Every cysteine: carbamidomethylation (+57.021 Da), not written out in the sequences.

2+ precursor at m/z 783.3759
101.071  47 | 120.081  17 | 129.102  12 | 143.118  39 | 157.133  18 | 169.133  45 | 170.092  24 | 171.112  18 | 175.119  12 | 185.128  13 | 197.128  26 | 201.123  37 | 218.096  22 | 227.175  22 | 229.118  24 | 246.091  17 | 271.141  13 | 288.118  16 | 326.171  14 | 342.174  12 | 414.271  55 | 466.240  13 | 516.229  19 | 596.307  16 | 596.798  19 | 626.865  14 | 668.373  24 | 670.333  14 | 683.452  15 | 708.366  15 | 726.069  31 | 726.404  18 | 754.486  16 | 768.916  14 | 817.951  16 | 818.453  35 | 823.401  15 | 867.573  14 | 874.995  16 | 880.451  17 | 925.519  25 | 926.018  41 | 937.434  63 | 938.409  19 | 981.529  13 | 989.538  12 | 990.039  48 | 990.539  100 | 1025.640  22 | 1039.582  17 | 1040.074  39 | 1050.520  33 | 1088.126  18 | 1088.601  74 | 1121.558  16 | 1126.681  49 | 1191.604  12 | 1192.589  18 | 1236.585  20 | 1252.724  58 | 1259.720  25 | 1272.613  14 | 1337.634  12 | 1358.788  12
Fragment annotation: 175.12: y1 +R, 466.24: y4 +GYA, 708.37: y6 +LE, 823.40: y7 +D, 937.43: y8 +N, 1050.52: y9 +I, 1121.56: y10 +A, 1236.59: y11 +D, 1337.63: y12 +T, 229.12: b2 +DL, 516.23: b5 +TDA, 201.12: a2
Candidate sequences:
- DLTDAINDLEGYAR, 99%
Modifications: none | Molecular formula: C66H104N18O26 | Theoretical neutral mass: 1564.7369 Da | Protein: RagB/SusD family nutrient uptake outer membrane protein (DWX27_11320, A0AAQ0LNP2) | Location: 212-225 | Taxon: Bacteroides intestinalis
Likely also present: AVGNVTSALAGLVPGLK (2+, m/z 783.96): 171.11: b2, 342.17: b4, 414.27: y4, 754.49: y8, 1025.64: y11, 1126.68: y12

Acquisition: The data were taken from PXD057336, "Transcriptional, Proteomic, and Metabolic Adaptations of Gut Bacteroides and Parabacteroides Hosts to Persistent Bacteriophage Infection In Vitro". Digestion protease: trypsin. Spectra from Orbitrap Exploris 480, fragmentation method HCD.